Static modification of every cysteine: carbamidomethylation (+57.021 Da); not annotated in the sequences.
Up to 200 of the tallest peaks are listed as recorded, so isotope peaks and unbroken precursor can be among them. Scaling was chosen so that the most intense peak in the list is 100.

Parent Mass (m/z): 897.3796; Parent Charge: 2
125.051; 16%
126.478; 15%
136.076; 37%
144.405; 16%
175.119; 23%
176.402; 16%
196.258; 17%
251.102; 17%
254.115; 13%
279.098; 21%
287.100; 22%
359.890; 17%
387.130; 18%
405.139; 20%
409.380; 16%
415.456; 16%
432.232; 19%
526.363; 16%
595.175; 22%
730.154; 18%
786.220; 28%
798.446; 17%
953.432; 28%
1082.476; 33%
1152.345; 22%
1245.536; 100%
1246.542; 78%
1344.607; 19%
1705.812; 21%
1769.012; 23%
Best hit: YDGNVYENMFEWAR, secure
Modifications: none
Formula: C81H108N20O25S
Share of listed intensity explained: 53%
Bond coverage: 7 of 13
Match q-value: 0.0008
From protein: Acyl-coenzyme A oxidase (ACOX1, A0A671YGZ3)
Position in protein: 629-642
Organism: Sparus aurata
Stretches of unproven order: Y1-D2, G3-N4, N8-E11, W12-A13
Annotated peaks: 175.119 y1+ | 432.232 y3+ | 953.432 y7+ | 1082.476 y8+ | 1245.536 y9+ | 1344.607 y10+ | 279.098 b2+ | 251.102 a2+ | 287.100 DGN internal | 136.076 imm Y | 1246.542 y9+ 13C

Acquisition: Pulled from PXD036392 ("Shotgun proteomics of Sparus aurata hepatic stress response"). Sample organism: Sparus aurata. Sample conditions: material: liver; trial: hypoxia; time: 48 h. The sample was digested using trypsin. Spectra were acquired on Q Exactive.